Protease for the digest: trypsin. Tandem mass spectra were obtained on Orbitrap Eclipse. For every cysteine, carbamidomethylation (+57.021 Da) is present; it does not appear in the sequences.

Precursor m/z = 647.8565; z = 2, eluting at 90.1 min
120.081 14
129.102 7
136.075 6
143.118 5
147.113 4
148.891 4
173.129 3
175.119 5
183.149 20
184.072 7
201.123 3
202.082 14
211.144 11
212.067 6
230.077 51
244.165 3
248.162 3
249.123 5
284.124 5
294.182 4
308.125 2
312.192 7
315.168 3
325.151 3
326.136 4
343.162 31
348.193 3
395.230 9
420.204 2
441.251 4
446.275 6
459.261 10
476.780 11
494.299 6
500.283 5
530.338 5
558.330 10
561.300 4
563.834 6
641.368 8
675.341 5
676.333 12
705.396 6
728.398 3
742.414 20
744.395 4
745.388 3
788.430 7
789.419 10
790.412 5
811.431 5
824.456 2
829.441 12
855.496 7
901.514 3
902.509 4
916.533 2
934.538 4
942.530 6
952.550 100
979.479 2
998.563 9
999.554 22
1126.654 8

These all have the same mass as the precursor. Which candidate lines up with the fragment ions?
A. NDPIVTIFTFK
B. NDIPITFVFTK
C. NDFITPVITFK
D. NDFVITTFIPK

The answer is B.

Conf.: high, 99%
Matched peaks: 120.08 imm F; 129.10 y1-18; 147.11 y1; 183.15 int IP-28; 202.08 a2; 211.14 int IP; 212.07 b2-18; 230.08 b2; 248.16 y2; 249.12 int TF; 294.18 int PIT-18; 312.19 int PIT; 315.17 a3; 325.15 b3-18; 326.14 b3-17; 343.16 b3; 348.19 int TFV; 395.23 y3; 459.26 int PITF; 476.78 y8^2+; 494.30 y4; 558.33 int PITFV; 641.37 y5; 705.40 int PITFVF; 742.41 y6; 855.50 y7; 934.54 y8-18; 952.55 y8